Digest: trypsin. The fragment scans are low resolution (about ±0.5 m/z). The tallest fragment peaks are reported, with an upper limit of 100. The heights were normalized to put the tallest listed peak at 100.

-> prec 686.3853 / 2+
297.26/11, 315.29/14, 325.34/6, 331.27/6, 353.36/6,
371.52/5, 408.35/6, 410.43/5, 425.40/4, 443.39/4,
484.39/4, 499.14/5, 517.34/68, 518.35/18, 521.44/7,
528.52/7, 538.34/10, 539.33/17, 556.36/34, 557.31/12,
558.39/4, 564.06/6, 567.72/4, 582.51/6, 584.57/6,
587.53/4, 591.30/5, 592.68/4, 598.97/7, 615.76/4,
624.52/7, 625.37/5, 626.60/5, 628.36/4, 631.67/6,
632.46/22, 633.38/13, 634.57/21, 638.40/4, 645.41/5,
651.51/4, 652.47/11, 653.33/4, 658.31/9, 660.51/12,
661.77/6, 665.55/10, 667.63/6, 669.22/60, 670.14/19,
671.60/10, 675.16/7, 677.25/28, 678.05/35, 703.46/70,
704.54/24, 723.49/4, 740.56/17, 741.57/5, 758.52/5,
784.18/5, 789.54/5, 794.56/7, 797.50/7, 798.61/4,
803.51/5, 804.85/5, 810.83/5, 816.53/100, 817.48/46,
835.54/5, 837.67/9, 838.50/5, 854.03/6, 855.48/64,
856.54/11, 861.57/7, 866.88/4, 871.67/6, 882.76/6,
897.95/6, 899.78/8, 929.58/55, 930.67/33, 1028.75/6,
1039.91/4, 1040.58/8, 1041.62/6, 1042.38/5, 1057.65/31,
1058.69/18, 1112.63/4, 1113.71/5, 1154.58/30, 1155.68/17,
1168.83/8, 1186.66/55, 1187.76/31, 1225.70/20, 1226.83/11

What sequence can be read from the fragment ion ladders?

The precursor's neutral mass is 1370.756 Da, given m/z 686.3853 and charge 2+.

Here is the y series, read from the C-terminus and starting from water plus a proton (19.018):
y? 331.27: +312.25 = tentatively R + R
y? 517.34: +186.07 = W
y? 632.46: +115.12 = D
y? 703.46: +71.00 = A
y? 816.53: +113.07 = L/I
y? 929.58: +113.05 = L/I
y? 1057.65: +128.07 = K/Q
y? 1186.66: +129.01 = E
Last y ion to whole peptide (MH+): 185.10 = a gap (could be A + N, or G + K/Q, in either order)

We read the b series from the N-terminus, starting from a proton (1.007):
b? 315.29: +314.28 = a gap (could be K/Q + W, in either order)
b? 443.39: +128.10 = K/Q
b? 556.36: +112.97 = L/I
b? 740.56: +184.20 = a gap (could be A + L/I, or P + S, in either order)
b? 855.48: +114.92 = D
b? 1041.62: +186.14 = W
b? 1154.58: +112.96 = L/I
b? 1225.70: +71.12 = A
Between the last b ion and the whole peptide (MH+ - H2O): 128.05 = K/Q

Together the steps give <185.10>E(K/Q)LLADWLA(K/Q), with each open stretch written as its mass. L stands for leucine or isoleucine, which have the same mass.

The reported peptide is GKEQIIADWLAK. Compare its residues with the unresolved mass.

The gap of 185.10 is GK, calculated 185.116.
Peptide mass: 1370.756 Da (calculated).

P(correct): 0.99
What each peak is: 297.26 [b3-H2O]; 315.29 [b3]; 331.27 [y3]; 443.39 [b4]; 517.34 [y4]; 518.35 [y4 13C]; 538.34 [b5-H2O]; 539.33 [b5-NH3]; 556.36 [b5]; 557.31 [b5 13C]; 632.46 [y5]; 651.51 [b6-H2O]; 652.47 [b6-NH3]; 653.33 [b6-NH3 13C]; 677.25 [precursor-H2O++]; 703.46 [y6]; 704.54 [y6 13C]; 723.49 [b7-NH3]; 740.56 [b7]; 741.57 [b7 13C]; 816.53 [y7]; 817.48 [y7 13C]; 855.48 [b8]; 856.54 [b8 13C]; 929.58 [y8]; 930.67 [y8 13C]; 1040.58 [y9-NH3]; 1041.62 [b9]; 1057.65 [y9]; 1058.69 [y9 13C]; 1154.58 [b10]; 1155.68 [b10 13C]; 1186.66 [y10]; 1187.76 [y10 13C]; 1225.70 [b11]; 1226.83 [b11 13C]